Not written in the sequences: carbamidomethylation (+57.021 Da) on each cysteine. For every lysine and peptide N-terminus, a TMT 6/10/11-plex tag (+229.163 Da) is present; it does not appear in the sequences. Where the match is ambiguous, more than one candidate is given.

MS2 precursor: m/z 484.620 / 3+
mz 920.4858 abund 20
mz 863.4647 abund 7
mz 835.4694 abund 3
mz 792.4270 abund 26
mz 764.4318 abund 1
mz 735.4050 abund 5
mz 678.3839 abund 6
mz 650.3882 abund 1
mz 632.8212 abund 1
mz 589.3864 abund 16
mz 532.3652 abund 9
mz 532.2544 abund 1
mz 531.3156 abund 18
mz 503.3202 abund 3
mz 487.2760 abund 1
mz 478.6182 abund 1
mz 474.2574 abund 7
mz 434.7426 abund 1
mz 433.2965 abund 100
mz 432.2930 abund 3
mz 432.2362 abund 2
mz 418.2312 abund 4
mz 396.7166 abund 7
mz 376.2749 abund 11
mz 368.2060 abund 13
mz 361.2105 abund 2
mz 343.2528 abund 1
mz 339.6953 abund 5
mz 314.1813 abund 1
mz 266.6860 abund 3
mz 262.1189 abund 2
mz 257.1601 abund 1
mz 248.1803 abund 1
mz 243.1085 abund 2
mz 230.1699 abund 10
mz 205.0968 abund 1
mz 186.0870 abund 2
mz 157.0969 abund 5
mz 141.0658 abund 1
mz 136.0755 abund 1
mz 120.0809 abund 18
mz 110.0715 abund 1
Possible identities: {"MGLFGGAGVGK": "near certain"}
Modified residues: only the fixed ones; Chemical formula: C60[13C]8H112N14[15N]2O16S; Calculated mass: 1450.8372 Da; Cleavages seen: 10 of 10; Measured neutral mass: 1450.838 Da; Stretches of unproven order: none
Marked peaks: 120.0809 Imm-F, 157.0969 int GV, 186.0870 int GGA, 205.0968 int FG, 230.1699 cleaved tag, 243.1085 int GGAG, 262.1189 int FGG, 266.6860 y3++, 361.2105 b1, 376.2749 y1, 418.2312 b2, 433.2965 y2, 478.6182 precursor-H2O+++, 503.3202 a3, 531.3156 b3, 532.3652 y3, 589.3864 y4, 650.3882 a4, 678.3839 b4, 735.4050 b5, 764.4318 a6, 792.4270 b6, 835.4694 a7, 863.4647 b7, 920.4858 b8

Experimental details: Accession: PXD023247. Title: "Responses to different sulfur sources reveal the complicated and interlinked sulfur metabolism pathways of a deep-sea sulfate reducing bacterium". Taxonomy: Oceanidesulfovibrio marinus. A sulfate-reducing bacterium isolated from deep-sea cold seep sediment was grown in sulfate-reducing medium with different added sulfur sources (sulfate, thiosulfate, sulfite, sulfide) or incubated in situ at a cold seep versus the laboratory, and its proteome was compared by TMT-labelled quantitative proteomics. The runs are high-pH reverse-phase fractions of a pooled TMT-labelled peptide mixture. The digest was prepared with trypsin. Acquisition details: instrument Q Exactive Plus, fragmentation HCD.